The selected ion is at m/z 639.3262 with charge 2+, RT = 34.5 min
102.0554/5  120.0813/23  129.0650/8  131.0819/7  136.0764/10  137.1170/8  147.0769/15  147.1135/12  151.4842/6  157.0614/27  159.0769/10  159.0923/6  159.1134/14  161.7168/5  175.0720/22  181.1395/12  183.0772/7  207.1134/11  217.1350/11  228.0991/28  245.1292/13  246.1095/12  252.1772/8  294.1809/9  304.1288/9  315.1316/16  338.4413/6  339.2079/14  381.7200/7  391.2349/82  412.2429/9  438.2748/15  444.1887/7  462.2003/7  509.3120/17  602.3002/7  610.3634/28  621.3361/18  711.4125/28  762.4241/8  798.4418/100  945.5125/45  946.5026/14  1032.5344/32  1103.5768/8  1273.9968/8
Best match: SSASFSTTAVSAR(+6.02) (confident)
Elemental formula: C46[13C]6H86N16O21
Calculated monoisotopic mass: 1276.6355 Da
Intensity explained: 61%
Protein: Syntaxin-binding protein 1 (STXBP1, P61764)
Observed mass: 1276.638 Da
Order not fixed by the main ion series: none
Fragment matches:
ion	m/z
immonium F	120.08
SA-CO internal	131.08
a2	147.08
b2-H2O	157.06
SA internal	159.08
b2	175.07
y1	181.14
b3-H2O	228.10
b3	246.11
y2	252.18
b4-H2O	315.13
y3	339.21
y4	438.27
b5-H2O	462.20
y5	509.31
y6	610.36
y7	711.41
y8	798.44
y9	945.51
y10	1032.53
y11	1103.58

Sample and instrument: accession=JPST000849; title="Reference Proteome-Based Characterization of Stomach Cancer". The biological source of the sample is Homo sapiens. Recorded for this sample: strain: MKN-74; material: cells; health: stomach cancer; fraction: fraction 7. Protease for the digest: trypsin. The spectra come from Q Exactive, and fragmentation was by HCD.